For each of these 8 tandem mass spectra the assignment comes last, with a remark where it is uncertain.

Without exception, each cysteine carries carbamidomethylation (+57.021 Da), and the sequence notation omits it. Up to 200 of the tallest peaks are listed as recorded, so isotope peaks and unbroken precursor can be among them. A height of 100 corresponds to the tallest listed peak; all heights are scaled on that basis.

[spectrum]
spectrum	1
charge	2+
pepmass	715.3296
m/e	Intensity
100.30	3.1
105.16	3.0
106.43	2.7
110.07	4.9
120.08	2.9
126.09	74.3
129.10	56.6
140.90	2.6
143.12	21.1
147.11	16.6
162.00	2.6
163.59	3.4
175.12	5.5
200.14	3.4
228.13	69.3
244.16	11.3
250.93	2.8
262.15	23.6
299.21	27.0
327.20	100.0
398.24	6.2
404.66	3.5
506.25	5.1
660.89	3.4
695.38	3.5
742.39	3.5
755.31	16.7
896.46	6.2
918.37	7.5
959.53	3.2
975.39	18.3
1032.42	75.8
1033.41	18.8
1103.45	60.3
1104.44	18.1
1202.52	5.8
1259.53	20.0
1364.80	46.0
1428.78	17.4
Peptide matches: not identified
Measured neutral mass: 1428.645 Da

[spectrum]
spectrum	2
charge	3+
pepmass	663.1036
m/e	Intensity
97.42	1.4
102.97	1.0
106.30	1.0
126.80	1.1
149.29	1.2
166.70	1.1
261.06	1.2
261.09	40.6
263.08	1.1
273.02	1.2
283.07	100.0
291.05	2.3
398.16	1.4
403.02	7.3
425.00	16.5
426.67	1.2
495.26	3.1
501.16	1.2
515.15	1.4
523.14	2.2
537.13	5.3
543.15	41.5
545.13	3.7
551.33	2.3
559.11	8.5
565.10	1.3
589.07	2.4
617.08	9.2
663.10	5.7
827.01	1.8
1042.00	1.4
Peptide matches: none found
Measured neutral mass: 1986.289 Da

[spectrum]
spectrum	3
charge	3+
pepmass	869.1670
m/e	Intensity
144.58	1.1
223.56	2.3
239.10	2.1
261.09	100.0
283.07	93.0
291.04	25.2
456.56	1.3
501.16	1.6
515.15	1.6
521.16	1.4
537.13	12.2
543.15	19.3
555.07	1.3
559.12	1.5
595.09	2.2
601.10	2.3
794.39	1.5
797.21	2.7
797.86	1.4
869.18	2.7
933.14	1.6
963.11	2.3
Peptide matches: unknown
Measured neutral mass: 2604.479 Da

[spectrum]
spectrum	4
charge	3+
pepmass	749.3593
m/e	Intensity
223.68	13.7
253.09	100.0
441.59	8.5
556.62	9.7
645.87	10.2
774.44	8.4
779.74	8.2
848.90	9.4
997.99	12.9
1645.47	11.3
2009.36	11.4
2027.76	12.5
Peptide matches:
1. HDPKDPAWQERDYFINSK, 0.50
Measured neutral mass: 2245.056 Da
Matched peaks: 253.09 [b2+]

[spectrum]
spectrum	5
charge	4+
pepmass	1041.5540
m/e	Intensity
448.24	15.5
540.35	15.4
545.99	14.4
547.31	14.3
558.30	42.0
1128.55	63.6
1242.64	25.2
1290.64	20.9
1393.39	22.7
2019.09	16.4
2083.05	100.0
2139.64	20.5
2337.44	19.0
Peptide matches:
1. KAQLVSCPGCMAVTSLLALKPLIENNLIDTEHVVVDSK, 0.60
Measured neutral mass: 4162.187 Da
Matched peaks: 448.24 [y4+], 547.31 [y5+], 1128.55 [y10+], 540.35 [b5+]

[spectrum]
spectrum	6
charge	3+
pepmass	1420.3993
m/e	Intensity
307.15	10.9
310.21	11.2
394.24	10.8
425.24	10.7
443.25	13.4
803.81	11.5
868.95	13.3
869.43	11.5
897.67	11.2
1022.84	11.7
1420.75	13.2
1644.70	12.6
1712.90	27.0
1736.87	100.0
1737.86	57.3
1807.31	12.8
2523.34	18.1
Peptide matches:
1. VLETIKDDLACVIIEPVLGGAGCVPPAKGYLEGLQEFCK, 0.60
Measured neutral mass: 4258.176 Da
Matched peaks: 307.15 [y2+], 1736.87 [y15+], 868.95 [y15++], 443.25 [b4+], 1712.90 [b15+], 2523.34 [b24+], 425.24 [b4-H2O+], 394.24 [int PPAK]

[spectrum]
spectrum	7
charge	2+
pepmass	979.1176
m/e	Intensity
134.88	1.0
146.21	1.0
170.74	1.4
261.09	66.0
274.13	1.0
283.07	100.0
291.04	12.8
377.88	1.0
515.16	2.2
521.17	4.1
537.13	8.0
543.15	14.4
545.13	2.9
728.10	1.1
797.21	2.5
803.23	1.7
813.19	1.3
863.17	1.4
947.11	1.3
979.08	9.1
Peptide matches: no peptide assigned
Measured neutral mass: 1956.221 Da

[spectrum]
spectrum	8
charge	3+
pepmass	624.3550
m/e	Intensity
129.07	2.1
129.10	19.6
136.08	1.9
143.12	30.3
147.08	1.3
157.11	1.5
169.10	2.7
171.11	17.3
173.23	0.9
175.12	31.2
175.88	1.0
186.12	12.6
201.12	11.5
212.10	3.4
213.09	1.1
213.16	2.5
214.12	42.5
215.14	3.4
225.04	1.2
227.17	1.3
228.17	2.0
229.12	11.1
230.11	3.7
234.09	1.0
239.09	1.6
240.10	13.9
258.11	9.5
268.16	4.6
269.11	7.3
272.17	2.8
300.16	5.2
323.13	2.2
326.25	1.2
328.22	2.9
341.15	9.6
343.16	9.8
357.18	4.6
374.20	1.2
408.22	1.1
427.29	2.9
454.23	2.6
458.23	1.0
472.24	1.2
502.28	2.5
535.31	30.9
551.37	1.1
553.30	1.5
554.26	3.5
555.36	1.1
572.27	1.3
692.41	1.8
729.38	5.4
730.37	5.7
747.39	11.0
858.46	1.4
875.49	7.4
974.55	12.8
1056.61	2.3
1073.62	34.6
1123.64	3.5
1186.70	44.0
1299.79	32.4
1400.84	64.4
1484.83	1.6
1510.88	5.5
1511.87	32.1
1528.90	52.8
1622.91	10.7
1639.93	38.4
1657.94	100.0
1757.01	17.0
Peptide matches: none found
Measured neutral mass: 1870.043 Da

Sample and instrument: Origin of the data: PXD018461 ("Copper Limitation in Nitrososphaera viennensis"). The biological material was derived from Nitrososphaera viennensis EN76. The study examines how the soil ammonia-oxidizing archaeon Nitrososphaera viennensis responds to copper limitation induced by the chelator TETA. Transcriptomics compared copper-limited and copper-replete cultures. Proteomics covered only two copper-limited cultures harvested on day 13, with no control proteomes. The proteins underwent trypsin digestion. The experiment used Q Exactive Plus as its mass spectrometer. Fragment m/z values are singly charged equivalents where a charge could be assigned, and as recorded otherwise.